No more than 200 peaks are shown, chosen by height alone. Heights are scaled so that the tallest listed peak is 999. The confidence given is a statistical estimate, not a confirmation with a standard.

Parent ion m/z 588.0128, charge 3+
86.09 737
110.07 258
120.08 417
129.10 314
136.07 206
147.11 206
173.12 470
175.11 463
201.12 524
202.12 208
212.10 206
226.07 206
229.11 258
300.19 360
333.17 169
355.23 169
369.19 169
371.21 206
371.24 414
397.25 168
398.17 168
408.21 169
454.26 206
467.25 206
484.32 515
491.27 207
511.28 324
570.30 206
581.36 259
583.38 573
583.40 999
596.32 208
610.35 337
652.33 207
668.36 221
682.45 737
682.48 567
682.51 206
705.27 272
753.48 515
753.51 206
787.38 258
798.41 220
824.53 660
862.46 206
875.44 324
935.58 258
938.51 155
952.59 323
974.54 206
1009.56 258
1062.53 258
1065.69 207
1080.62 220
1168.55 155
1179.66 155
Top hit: SLVWGPGLQAAVVLPVR
Probability: 99%
Could also be: none
Monoisotopic mass: 1761.0301 Da | Error: -7.7 ppm | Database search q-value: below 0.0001 | Protein: Protein O-glucosyltransferase 3 (POGLUT3, Q7Z4H8) | Position in protein: 32-48 | Protein's organism: Homo sapiens | Observed mass: 1761.017 Da | Order not shown by the fragments: S1-L2, W4-G7, A11-V12, P15-R17
Identified fragments: immonium L/I at 86.09, b2 at 201.12, internal GPG at 212.10, b3 at 300.19, y3 at 371.24, y4 at 484.32, y5 at 583.40, y7 at 753.51, y8 at 824.53, y9-NH3 at 935.58, b9 at 938.51, y9 at 952.59, b10 at 1009.56, y10 at 1065.69, b12 at 1179.66

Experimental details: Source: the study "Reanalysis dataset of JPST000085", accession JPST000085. The sample was obtained from Homo sapiens. Proteins were cut into peptides with trypsin. MS used: TripleTOF 5600.